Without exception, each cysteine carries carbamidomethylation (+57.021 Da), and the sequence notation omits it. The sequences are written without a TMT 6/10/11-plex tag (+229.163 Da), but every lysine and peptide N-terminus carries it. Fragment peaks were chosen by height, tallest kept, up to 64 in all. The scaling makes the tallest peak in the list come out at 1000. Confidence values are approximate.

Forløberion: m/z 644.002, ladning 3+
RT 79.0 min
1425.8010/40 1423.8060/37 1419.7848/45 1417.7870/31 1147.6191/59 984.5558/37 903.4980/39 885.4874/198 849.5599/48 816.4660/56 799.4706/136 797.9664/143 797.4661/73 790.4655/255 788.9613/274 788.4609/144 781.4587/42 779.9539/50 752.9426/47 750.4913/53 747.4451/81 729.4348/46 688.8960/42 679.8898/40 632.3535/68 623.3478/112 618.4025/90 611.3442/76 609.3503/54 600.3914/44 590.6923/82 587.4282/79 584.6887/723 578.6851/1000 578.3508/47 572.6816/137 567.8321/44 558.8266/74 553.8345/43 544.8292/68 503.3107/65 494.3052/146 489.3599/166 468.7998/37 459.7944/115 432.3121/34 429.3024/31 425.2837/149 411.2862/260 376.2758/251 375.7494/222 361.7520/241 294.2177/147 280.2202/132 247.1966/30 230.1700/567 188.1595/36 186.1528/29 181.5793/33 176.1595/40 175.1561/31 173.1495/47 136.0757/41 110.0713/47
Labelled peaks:
| m/z | ion |
|---|---|
| 136.08 | immonium Y |
| 230.17 | whole tag |
| 294.22 | b1++ |
| 375.75 | b2++ |
| 376.28 | y1+ |
| 425.28 | b3++ |
| 459.79 | b4-H3PO4++ |
| 489.36 | y2+ |
| 587.43 | b1+ |
| 600.39 | y3-H2O+ |
| 611.34 | p-H3PO4+++ |
| 618.40 | y3+ |
| 729.43 | y4-H2O+ |
| 747.45 | y4+ |
| 750.49 | b2+ |
| 816.47 | y5-H3PO4+ |
| 849.56 | b3+ |
Rank 1: KYVS(ph)S(ph)EELK
P(correct): 0.99
Modifications: phosphorylation on S4 and phosphorylation on S5; Backbone bonds with an ion: 7 of 8; Precursor neutral mass: 1928.984 Da

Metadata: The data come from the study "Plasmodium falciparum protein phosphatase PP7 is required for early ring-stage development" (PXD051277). The sample was obtained from Plasmodium falciparum 3D7. The sample: strain: 3D7 DiCre PP7-HA:loxP; material: schizonts (saponin-lysed parasite pellet); medium: RPMI 1640 with Albumax II in human erythrocytes; extract: SMOAC phosphopeptide enrichment, basic reversed-phase fractionation; tmt channels: vehicle (DMSO) vs rapamycin-induced PP7 disruption, 5 each; fraction: fraction 4. The proteins had been digested by trypsin. The instrument in this experiment was Orbitrap Eclipse; ions were fragmented by HCD.